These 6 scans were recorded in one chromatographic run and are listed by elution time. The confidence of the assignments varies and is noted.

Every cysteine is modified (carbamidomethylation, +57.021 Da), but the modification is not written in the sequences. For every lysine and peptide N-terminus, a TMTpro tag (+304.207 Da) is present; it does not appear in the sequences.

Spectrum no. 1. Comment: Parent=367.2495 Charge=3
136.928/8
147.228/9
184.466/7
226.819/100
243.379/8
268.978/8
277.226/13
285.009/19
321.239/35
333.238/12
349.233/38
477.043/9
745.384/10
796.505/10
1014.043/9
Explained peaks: no assignments
ID: none found

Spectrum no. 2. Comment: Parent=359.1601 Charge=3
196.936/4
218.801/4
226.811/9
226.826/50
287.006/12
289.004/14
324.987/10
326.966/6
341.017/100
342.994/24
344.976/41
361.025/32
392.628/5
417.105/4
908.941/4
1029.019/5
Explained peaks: no assignments
ID: not identified

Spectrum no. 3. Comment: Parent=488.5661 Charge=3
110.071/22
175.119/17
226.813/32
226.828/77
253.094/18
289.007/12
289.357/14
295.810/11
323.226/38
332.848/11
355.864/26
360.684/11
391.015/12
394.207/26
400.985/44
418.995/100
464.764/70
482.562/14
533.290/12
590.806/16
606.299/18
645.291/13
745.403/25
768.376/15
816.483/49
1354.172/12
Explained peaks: no assignments
ID: no confident match

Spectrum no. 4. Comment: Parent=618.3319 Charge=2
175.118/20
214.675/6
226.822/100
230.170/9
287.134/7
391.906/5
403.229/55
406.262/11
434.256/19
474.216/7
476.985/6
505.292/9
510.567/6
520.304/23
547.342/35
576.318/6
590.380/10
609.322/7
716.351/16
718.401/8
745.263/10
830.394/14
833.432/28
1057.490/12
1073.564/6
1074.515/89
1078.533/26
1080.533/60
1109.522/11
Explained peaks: no assignments
ID: no confident match

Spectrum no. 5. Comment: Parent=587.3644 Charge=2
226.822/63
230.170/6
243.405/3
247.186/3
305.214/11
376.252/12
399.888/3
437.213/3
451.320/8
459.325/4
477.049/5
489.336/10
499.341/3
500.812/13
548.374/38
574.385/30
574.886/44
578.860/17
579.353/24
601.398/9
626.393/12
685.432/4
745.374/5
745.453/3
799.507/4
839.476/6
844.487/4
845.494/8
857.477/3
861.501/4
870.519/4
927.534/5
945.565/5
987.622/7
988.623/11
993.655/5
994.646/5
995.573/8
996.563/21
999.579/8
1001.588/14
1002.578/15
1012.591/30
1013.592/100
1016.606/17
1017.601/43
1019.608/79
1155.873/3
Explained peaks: no assignments
ID: no peptide assigned

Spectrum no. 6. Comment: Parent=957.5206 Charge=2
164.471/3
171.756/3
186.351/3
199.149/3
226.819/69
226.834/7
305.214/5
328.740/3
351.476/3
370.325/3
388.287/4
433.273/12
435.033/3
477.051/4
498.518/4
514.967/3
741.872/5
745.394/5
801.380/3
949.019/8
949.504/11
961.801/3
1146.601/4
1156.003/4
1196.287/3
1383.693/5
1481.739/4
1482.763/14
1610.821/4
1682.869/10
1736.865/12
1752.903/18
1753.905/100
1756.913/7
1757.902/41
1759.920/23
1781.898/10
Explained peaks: no assignments
ID: no confident match

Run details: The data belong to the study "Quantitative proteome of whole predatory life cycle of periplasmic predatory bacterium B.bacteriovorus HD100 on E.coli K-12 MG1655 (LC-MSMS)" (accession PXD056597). Sampled organism(s): Bdellovibrio bacteriovorus HD100. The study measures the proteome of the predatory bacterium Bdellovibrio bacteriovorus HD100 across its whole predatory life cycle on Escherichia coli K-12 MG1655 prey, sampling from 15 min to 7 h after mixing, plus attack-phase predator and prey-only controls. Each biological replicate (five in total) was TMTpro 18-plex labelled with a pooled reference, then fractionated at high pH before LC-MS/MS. The protease here was trypsin. The mass spectrometer was Orbitrap Fusion Lumos.